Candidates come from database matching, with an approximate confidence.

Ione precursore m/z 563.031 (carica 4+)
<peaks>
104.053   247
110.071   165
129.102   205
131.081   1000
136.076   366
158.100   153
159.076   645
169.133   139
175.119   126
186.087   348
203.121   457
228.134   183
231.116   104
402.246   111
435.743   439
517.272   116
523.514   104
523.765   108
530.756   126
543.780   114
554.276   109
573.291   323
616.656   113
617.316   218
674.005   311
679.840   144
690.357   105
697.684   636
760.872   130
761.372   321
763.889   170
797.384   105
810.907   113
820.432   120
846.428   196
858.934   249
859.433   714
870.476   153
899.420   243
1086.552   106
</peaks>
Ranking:
#1 SAAGDAHLGHVFTDGPADKGGLR	probable
Molecular formula: C96H149N31O32; Calculated monoisotopic mass: 2248.0985 Da; Cleavages seen: 10 of 22
Labelled peaks:
<peaks>
104.053   247 = ?
110.071   165 = imm(H)
129.102   205 = ?
131.081   1000 = a2
136.076   366 = ?
158.100   153 = ?
159.076   645 = b2
169.133   139 = ?
175.119   126 = y1
186.087   348 = ?
203.121   457 = ?
228.134   183 = int(GGL)
231.116   104 = ?
402.246   111 = y4
435.743   439 = y9++
517.272   116 = ?
523.514   104 = y21++++
523.765   108 = y21++++ M+1
530.756   126 = ?
543.780   114 = y11++
554.276   109 = ?
573.291   323 = ?
616.656   113 = y18+++
617.316   218 = y12++
674.005   311 = y20+++
679.840   144 = ?
690.357   105 = ?
697.684   636 = y21+++
760.872   130 = ?
761.372   321 = ?
763.889   170 = y15++
797.384   105 = ?
810.907   113 = ?
820.432   120 = y16++
846.428   196 = ?
858.934   249 = ?
859.433   714 = ?
870.476   153 = y9
899.420   243 = b10-H2O
1086.552   106 = y11
</peaks>

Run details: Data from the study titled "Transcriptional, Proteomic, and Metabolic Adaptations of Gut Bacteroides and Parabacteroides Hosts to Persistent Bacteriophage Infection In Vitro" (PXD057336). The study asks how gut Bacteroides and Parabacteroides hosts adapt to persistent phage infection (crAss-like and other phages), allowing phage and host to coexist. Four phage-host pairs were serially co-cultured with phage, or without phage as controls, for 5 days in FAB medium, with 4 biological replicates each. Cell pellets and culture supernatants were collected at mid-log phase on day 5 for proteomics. Digestion protease: trypsin. Measured on Orbitrap Exploris 480 (HCD).